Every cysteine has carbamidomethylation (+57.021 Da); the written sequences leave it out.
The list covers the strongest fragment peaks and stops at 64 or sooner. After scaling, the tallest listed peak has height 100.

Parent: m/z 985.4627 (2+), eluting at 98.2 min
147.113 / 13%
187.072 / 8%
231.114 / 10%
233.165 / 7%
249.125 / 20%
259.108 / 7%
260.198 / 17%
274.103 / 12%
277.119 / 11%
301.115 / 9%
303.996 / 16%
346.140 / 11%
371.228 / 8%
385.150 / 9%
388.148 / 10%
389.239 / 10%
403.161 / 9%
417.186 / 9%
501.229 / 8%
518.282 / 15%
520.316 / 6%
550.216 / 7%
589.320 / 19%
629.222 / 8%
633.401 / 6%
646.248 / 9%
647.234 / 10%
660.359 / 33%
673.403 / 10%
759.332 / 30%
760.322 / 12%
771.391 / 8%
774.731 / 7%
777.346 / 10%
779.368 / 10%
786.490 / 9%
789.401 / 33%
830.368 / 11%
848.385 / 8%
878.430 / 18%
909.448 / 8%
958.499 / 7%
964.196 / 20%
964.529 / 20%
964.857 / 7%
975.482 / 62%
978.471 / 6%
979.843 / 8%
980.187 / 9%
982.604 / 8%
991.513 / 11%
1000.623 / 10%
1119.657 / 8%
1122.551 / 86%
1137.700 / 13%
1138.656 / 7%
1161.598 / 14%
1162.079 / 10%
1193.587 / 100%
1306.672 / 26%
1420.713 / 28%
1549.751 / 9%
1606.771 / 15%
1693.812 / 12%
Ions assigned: y10 (1193.59), y9 (1122.55), y8 (975.48), y6 (660.36), y7 (789.40), b7-H2O (759.33), y12 (1420.71), y11 (1306.67), a2 (249.13), y5 (589.32), y2 (260.20), y4 (518.28), y14 (1606.77), y1 (147.11), y15 (1693.81), b7-NH3 (760.32), int(SGE) (274.10), b3-H2O (346.14), b8-H2O (830.37), b2 (277.12), b6-NH3 (647.23), y3 (389.24), b7 (777.35), int(SGEN) (388.15), int(GEN) (301.12), b4-H2O (403.16), b6-H2O (646.25), y13 (1549.75), y7-H2O (771.39), y3-H2O (371.23), int(GE) (187.07), b8 (848.39), b2-H2O (259.11), b5 (550.22)
Candidate: EFSGENLAFWEAAEELK [0.99]
Modified residues: none; Elemental formula: C90H128N20O30; Calculated monoisotopic mass: 1968.9105 Da; Precursor mass error: +0.2 ppm; Share of listed intensity explained: 70%; Bonds covered: 15 of 16; Protein match: Regulator of G-protein signaling 9a isoform X1 (rgs9a, A0AC58IZN6); Protein's organism: Danio rerio

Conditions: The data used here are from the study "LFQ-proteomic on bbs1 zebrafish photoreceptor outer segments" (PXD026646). Sampled organism(s): Danio rerio. Conditions of this sample: material: photoreceptor outer segments (retina); genotype: wild type sibling; time: adult, 5 months; extract: sucrose gradient enriched outer segments. Proteins were cut into peptides with trypsin. Spectra were acquired by HCD fragmentation; the instrument was Q Exactive HF.